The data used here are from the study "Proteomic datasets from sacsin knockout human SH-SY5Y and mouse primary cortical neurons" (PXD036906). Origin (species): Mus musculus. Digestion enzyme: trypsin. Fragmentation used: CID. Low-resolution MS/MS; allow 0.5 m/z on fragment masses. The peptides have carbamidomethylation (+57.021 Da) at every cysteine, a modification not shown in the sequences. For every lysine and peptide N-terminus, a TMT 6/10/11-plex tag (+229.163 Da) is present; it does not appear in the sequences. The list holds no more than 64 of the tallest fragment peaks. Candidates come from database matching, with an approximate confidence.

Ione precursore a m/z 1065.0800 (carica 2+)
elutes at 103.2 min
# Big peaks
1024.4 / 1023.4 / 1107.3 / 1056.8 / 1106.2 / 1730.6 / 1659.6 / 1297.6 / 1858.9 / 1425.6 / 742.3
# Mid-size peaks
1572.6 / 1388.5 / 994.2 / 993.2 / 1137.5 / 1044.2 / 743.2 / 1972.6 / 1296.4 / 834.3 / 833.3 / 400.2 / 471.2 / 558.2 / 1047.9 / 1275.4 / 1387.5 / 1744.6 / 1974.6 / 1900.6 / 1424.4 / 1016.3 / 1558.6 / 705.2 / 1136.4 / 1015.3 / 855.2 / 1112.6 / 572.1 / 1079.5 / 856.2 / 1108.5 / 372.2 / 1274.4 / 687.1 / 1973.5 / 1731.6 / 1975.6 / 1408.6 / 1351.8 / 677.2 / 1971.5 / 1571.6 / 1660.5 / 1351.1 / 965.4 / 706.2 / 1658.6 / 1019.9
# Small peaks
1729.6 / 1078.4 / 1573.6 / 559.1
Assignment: GIASFQCLPALGLWNPR, high
Modifications: only the fixed ones
Calculated monoisotopic mass: 2128.1455 Da
Share of listed intensity explained: 39%
Backbone bonds with an ion: 10 of 16
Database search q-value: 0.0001
Observed mass: 2128.145 Da
Residues whose order the peaks leave open: G1-I2, P9-A10, G12-L13, W14-R17
Assignments:
a2: 372.2
b2: 400.2
b3: 471.2
b4: 558.2
b4 iso1: 559.1
y4: 572.1
a5: 677.2
b5-H2O: 687.1
b5: 705.2
y6: 742.3
b6: 833.3
y7: 855.2
a7: 965.4
b7: 993.2
y9: 1023.4
prec-NH3++: 1056.8
a8: 1078.4
b8: 1106.2
y10: 1136.4
b10: 1274.4
y11: 1296.4
b11: 1387.5
y12: 1424.4
y13: 1571.6
y14: 1658.6
y15: 1729.6